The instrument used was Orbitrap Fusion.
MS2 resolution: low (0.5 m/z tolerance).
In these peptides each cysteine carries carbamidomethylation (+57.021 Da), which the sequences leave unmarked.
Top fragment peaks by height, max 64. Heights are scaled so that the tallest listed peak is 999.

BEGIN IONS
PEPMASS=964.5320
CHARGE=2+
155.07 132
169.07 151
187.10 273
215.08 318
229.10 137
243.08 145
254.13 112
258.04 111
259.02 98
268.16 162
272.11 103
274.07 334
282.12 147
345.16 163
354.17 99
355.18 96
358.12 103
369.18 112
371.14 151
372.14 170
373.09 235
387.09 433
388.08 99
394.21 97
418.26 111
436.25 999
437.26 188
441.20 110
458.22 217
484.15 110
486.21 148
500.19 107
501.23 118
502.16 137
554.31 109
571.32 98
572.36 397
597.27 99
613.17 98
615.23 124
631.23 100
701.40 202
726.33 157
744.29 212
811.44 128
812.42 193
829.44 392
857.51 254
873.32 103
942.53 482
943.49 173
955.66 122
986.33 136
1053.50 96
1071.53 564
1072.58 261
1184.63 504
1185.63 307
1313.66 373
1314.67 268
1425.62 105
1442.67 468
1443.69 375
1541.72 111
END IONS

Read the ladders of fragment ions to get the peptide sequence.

The precursor appears at m/z 964.5320 with charge 2+; its neutral mass is 1927.049 Da.

Series: y; read from: C-terminus; start: water plus a proton (19.018):
y? 155.07: +136.05 = an unassigned stretch
y? 268.16: +113.09 = L/I
y? 436.25: +168.09 = a gap, perhaps A + P
y? 572.36: +136.11 = an unassigned stretch
y? 701.40: +129.04 = E
y? 829.44: +128.04 = K/Q
y? 942.53: +113.09 = L/I
y? 1071.53: +129.00 = E
y? 1184.63: +113.10 = L/I
y? 1313.66: +129.03 = E
y? 1442.67: +129.01 = E
y? 1541.72: +99.05 = V
Remainder from the last y ion to MH+: 386.34 = an unassigned stretch

In the b series, reading runs from the N-terminus and begins at a proton (1.007):
b2 215.08: +214.07 = a gap, perhaps D + V, or L/I + T
b3 272.11: +57.03 = G
b4 387.09: +114.98 = D
b5 486.21: +99.12 = V
b6 615.23: +129.02 = E
b7 744.29: +129.06 = E
b9 986.33: +242.04 = a gap, perhaps E + L/I, or K/Q + N

That gives [214.07 Da]GDVEELEL(K/Q)E[136.11 Da][168.09 Da]L[136.05 Da]; these steps do not settle the rest. Read L as L or I.

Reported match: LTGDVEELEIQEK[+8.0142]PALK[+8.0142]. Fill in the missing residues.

Gap 214.07 -> LT (214.132)
Gap 136.11 -> K[+8.0142] (136.109)
Gap 168.09 -> PA (168.090)
Gap 136.05 -> K[+8.0142] (136.109)
Total: 1927.048 Da calculated, 1927.049 Da from the precursor.

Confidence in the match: 99%
Marked peaks: {"y1": 155.07, "a2": 187.10, "b2": 215.08, "b3-H2O": 254.13, "y2": 268.16, "b3": 272.11, "b4-H2O": 369.18, "b4": 387.09, "b4 iso1": 388.08, "y4-H2O": 418.26, "y4": 436.25, "y4 iso1": 437.26, "a5": 458.22, "b5": 486.21, "y5-H2O": 554.31, "y5": 572.36, "b6-H2O": 597.27, "b6": 615.23, "y6": 701.40, "b7-H2O": 726.33, "b7": 744.29, "y7-H2O": 811.44, "y7-NH3": 812.42, "y7": 829.44, "y15++ or b8": 857.51, "y8": 942.53, "y8 iso1": 943.49, "precursor-H2O++": 955.66, "b9": 986.33, "y9": 1071.53, "y9 iso1": 1072.58, "y10": 1184.63, "y10 iso1": 1185.63, "y11": 1313.66, "y11 iso1": 1314.67, "y12": 1442.67, "y12 iso1": 1443.69, "y13": 1541.72}